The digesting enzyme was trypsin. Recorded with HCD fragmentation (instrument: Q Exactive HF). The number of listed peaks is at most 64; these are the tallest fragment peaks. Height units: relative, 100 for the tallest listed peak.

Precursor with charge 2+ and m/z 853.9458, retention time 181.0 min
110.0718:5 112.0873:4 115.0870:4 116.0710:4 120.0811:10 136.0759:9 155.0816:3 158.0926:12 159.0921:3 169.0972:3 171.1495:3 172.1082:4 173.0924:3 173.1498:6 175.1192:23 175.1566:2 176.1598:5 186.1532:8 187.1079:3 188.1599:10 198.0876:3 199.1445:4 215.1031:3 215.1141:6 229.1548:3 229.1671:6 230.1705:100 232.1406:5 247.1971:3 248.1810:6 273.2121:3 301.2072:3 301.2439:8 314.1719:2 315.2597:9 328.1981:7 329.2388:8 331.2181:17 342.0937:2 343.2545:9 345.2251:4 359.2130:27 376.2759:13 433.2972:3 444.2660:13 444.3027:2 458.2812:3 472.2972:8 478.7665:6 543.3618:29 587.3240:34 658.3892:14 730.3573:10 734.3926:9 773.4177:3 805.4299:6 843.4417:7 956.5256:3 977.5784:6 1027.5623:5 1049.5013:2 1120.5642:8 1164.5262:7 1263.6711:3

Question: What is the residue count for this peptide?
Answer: Residues: 13.

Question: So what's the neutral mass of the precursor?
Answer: 1705.877 Da, which is the difference m/z − 1.00728 multiplied by 2.

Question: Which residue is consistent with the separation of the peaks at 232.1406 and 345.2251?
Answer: Observed difference: 113.0845. Matching residue: leucine or isoleucine (L/I). Residue mass: 113.0841.

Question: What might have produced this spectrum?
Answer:
1. [TMT6plex]-ELDFAEDDVVLGR - 99%

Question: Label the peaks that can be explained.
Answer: 175.1192 is y1; 232.1406 is y2; 345.2251 is y3; 543.3618 is y5; 658.3892 is y6; 773.4177 is y7; 1120.5642 is y10; 359.2130 is b1; 472.2972 is b2; 587.3240 is b3; 734.3926 is b4; 805.4299 is b5; 1049.5013 is b7; 1164.5262 is b8; 158.0926 is y1-NH3; 215.1141 is y2-NH3; 328.1981 is y3-NH3; 331.2181 is a1; 444.3027 is a2; 171.1495 is VV-CO internal; 187.1079 is DV-CO internal; 199.1445 is VV internal; 215.1031 is DV internal; 314.1719 is DVV internal; 112.0873 is R-NH3 immonium; 120.0811 is F immonium; 230.1705 is intact tag